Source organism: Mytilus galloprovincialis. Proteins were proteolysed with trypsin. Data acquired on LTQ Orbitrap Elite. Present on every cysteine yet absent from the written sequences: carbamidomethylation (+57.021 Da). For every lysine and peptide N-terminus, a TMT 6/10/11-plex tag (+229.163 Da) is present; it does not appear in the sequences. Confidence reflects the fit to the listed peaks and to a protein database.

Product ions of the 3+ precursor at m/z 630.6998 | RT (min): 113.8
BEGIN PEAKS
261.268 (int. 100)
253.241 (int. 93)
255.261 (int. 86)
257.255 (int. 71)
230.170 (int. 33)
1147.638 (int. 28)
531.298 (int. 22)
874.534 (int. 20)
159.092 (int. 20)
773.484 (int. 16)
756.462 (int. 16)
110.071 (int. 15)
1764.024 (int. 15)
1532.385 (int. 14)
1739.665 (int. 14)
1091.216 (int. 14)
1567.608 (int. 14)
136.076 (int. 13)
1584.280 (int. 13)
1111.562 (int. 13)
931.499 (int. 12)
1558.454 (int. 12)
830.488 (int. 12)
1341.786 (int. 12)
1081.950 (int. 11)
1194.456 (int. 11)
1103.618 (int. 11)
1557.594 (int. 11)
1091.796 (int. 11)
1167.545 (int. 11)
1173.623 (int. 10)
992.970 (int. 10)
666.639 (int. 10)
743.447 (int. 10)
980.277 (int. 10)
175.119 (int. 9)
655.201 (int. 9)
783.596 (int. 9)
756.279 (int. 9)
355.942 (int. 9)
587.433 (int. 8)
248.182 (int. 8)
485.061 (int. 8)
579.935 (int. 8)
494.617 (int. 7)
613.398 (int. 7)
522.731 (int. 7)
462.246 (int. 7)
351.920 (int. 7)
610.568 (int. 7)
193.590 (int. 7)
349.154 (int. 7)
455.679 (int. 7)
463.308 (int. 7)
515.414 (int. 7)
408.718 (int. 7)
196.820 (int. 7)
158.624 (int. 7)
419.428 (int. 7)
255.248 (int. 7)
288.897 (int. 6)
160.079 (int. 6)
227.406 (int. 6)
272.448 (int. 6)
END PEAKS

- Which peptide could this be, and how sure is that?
  ATEVLSWTPGSKR (prob. 99%)

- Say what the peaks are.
  230.17  intact tag
1147.64  y8+
531.30  b3+
874.53  y6+
159.09  imm W
773.48  y5+
756.46  y5-NH3+
830.49  b6+
1341.79  y10-H2O+
743.45  b5+
175.12  y1+